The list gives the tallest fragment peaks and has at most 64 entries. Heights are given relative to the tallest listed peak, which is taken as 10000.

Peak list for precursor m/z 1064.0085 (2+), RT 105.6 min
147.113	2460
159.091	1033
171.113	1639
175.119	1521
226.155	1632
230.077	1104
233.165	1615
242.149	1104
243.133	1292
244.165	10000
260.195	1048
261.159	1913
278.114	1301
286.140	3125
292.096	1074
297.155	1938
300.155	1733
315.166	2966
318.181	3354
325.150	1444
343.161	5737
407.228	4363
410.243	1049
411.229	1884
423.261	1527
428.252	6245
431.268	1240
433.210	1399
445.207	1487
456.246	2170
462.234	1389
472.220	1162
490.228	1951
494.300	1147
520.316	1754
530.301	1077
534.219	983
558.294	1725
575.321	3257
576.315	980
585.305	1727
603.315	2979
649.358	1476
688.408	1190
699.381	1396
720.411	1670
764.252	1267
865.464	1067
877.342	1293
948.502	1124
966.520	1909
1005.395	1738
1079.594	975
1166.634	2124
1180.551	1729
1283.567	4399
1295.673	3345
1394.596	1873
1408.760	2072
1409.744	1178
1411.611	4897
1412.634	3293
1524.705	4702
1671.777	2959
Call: LGDGLFLQCCEEVAELYPK
Confidence: 99%
PTMs: none
Elemental formula: C95H147N21O30S2
Calculated mass: 2126.0064 Da
Bonds covered: 14 of 18
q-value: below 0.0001
Protein match: Isocitrate dehydrogenase [NAD] subunit beta, mitochondrial (IDH3B, O43837)
Position in protein: 224-242
Organism: Homo sapiens
Fragment ions: 147.113: y1, 171.113: b2, 226.155: y2-H2O, 230.077: GDG internal, 233.165: LF-CO internal, 242.149: LQ internal, 243.133: EL internal, 244.165: y2, 261.159: LF internal, 286.140: b3, 300.155: EVA internal, 315.166: a4, 318.181: GLF internal, 325.150: b4-H2O, 343.161: b4, 407.228: y3, 428.252: a5, 431.268: GLFL internal, 433.210: DGLF internal, 456.246: b5, 520.316: y4, 575.321: a6, 585.305: b6-H2O, 603.315: b6, 649.358: y5, 948.502: y8, 1180.551: y10, 1283.567: y11, 1394.596: y12-NH3, 1411.611: y12, 1524.705: y13, 1671.777: y14

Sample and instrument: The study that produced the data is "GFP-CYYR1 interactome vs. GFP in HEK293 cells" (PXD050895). Species of origin: Homo sapiens. Sample details: strain: HEK293; material: cell lysate; extract: GFP-Trap affinity pull-down. For digestion, trypsin was used. Spectra were recorded on Q Exactive HF-X using HCD fragmentation.